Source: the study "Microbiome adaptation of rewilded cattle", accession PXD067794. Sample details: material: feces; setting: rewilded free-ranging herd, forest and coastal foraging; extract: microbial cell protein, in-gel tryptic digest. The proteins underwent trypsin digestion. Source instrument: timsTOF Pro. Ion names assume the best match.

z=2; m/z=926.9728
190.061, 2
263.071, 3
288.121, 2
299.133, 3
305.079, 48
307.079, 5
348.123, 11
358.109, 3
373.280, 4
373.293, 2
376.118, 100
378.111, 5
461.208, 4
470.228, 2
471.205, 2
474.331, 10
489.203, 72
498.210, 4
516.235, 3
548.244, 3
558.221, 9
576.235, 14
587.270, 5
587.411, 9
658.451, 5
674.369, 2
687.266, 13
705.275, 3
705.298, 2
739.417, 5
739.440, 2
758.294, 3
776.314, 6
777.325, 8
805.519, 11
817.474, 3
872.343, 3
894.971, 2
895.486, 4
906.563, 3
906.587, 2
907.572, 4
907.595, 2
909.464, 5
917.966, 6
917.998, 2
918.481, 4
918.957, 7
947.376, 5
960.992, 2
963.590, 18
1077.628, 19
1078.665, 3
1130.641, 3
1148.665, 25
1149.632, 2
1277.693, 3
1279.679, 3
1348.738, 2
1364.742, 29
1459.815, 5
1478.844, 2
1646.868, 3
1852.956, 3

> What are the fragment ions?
{"int(SEA)": 288.121, "b2": 305.079, "a3": 348.123, "b3-H2O": 358.109, "y3": 373.280, "b3": 376.118, "a4": 461.208, "y4": 474.331, "b4": 489.203, "b5-H2O": 558.221, "b5": 576.235, "y5": 587.411, "y6": 658.451, "y13-NH3++": 674.369, "b6-H2O": 687.266, "b6": 705.275, "y14++": 739.417, "b7-H2O": 758.294, "b7": 776.314, "y7": 805.519, "b8-H2O": 872.343, "precursor-CH4SO++": 894.971, "y8": 906.563, "precursor-H2O++": 917.966, "b9": 947.376, "y9": 963.590, "y10": 1077.628, "y11-H2O": 1130.641, "y11": 1148.665, "y12": 1277.693, "y13": 1364.742, "y14-H2O": 1459.815, "y16-NH3": 1646.868}

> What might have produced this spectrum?
[+42.0106]-M[+15.9949]DALSEANGTFALTLLK
Confidence: very strong

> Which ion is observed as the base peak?
The peak at m/z 376.118 is the ion b3, which here means the first 3 residues (MDA), charge 1+.

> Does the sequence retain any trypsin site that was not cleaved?
Missed cleavages: none.